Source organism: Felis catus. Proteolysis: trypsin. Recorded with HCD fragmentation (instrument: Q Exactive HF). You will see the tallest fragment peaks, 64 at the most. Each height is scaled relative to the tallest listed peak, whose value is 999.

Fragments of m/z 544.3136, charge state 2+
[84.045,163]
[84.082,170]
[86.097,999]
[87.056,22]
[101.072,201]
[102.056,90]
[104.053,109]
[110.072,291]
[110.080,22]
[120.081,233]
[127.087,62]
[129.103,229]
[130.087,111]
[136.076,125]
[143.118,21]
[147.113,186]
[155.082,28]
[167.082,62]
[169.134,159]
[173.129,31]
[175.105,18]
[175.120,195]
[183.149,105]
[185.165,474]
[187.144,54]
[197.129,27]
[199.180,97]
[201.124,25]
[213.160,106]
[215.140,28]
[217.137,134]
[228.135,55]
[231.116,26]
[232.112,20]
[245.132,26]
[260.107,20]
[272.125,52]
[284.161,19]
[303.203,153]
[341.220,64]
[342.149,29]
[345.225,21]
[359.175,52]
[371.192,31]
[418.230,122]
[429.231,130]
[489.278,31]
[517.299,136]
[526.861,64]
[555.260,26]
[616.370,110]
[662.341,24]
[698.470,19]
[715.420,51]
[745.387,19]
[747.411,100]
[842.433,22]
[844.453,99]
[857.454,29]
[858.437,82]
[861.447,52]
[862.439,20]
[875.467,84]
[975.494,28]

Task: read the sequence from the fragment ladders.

For precursor m/z 544.3136 and charge 2+: neutral mass 1086.613 Da.

From a start of water plus a proton (19.018), the y ions read from the C-terminal end:
y1 147.113: +128.095 = K
y 303.203: +156.090 = a gap that could be R, or G + V
y 418.230: +115.027 = D
y 517.299: +99.069 = V
y 616.370: +99.071 = V
y 747.411: +131.041 = M
y 875.467: +128.056 = Q
Spacing between the final y ion and MH+: 212.15 = a gap that could be L/I + V

Here is the b series, read from the N-terminus and starting from a proton (1.007):
b2 213.160: +212.153 = a gap that could be L/I + V
b3 341.220: +128.060 = Q

From these steps alone: [212.153]QMVVD[156.090]K.

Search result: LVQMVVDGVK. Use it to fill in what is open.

- LV: calculated 212.152, observed 212.153
- GV: calculated 156.090, observed 156.090
The peptide's calculated mass is 1086.611 Da.

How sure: near certain, 99%
Identified fragments: imm(Q-NH3) at 84.045, imm(K-NH3) at 84.082, imm(L/I) at 86.097, imm(Q) at 101.072, imm(M) at 104.053, y1-H2O at 129.103, y1-NH3 at 130.087, y1 at 147.113, a2 at 185.165, b2 at 213.160, internal-VQ at 228.135, internal-MV at 231.116, internal-QM-CO at 232.112, internal-QM at 260.107, internal-VDG at 272.125, y3 at 303.203, b3 at 341.220, internal-VQM at 359.175, internal-VVDG at 371.192, y4 at 418.230, y8-H2O 2+ at 429.231, y5 at 517.299, y6 at 616.370, y7 at 747.411, y8-H2O at 857.454, y8-NH3 at 858.437, y8 at 875.467